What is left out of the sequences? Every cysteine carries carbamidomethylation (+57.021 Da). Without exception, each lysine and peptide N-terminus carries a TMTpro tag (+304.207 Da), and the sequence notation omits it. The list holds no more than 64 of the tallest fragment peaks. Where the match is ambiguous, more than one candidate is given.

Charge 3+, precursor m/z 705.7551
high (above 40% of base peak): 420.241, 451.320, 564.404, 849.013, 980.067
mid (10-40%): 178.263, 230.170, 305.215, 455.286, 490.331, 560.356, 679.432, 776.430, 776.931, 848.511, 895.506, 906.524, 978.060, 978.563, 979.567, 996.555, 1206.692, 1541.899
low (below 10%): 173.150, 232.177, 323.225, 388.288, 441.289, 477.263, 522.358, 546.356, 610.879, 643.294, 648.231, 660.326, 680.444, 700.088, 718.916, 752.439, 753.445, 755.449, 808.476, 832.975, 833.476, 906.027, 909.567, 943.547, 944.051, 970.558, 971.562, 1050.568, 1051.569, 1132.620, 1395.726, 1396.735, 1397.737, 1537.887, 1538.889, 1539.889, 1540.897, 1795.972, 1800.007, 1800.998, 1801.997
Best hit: N[Deamidated]GKPITSEDIK
Estimated probability: 0.99
Modifications: deamidation on N1
Bond coverage: 9 of 10
Source protein: ATP-dependent 6-phosphofructokinase, muscle type (Pfkm, P47857)
Protein's organism: Mus musculus
Precursor neutral mass: 2114.243 Da
Order not shown by the fragments: P4-I5
Annotated peaks: b1 at 420.241, y1 at 451.320, y10^2+ iso1 at 849.013, y2 at 564.404, b9^2+ iso1 at 776.931, whole tag at 305.215, y10^2+ at 848.511, y8 at 1206.692, b9^2+ at 776.430, y6 at 996.555, GK internal at 490.331, y5 at 895.506, b3^2+ at 455.286, y3 at 679.432, b5^2+ at 560.356, b10^2+ iso1 at 833.476, b3 at 909.567, y4 at 808.476, b6^2+ at 610.879, b8^2+ at 718.916, PITSED internal at 643.294, b2 at 477.263, b10^2+ at 832.975

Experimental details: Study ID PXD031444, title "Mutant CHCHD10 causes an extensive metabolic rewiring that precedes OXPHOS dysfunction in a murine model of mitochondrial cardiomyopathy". The sample is from Mus musculus. Recorded for this sample: material: heart. Proteins were cut into peptides with trypsin. Spectra were recorded on Orbitrap Fusion Lumos using HCD fragmentation.